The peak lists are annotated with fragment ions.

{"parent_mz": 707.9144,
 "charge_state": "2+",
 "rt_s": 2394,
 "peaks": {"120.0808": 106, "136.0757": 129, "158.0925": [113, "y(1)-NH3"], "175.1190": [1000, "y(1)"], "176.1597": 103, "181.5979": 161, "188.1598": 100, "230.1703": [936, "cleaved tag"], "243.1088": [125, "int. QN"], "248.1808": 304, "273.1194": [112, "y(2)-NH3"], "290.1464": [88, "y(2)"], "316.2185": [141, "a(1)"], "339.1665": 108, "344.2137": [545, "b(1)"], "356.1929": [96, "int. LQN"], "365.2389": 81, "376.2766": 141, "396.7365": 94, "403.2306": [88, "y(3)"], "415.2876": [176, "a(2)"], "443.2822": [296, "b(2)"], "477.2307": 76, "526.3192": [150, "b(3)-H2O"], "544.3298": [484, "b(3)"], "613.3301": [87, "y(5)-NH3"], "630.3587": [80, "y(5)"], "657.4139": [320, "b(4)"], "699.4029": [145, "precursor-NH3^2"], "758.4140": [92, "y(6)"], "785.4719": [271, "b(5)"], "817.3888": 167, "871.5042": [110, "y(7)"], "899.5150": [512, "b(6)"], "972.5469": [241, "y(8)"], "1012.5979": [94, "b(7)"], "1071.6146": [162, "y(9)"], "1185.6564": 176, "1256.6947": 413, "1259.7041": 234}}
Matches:
  [+229.1629]-NVTLQNIIDR, probability 99%
Chemical formula: C58[13C]4H108N17[15N]O19
Calculated monoisotopic mass: 1413.8143 Da
Precursor mass error: -0.0 ppm
Backbone bonds with an ion: 9 of 9
Precursor neutral mass: 1413.814 Da
Residues the ladder does not order: none

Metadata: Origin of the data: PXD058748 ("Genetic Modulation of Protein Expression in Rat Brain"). Sampled organism(s): Rattus norvegicus. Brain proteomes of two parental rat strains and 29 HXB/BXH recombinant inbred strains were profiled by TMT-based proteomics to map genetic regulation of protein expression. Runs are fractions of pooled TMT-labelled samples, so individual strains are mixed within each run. Recorded for this sample: material: whole brain. Digest: trypsin. Instrument: Orbitrap Fusion (fragmentation by HCD).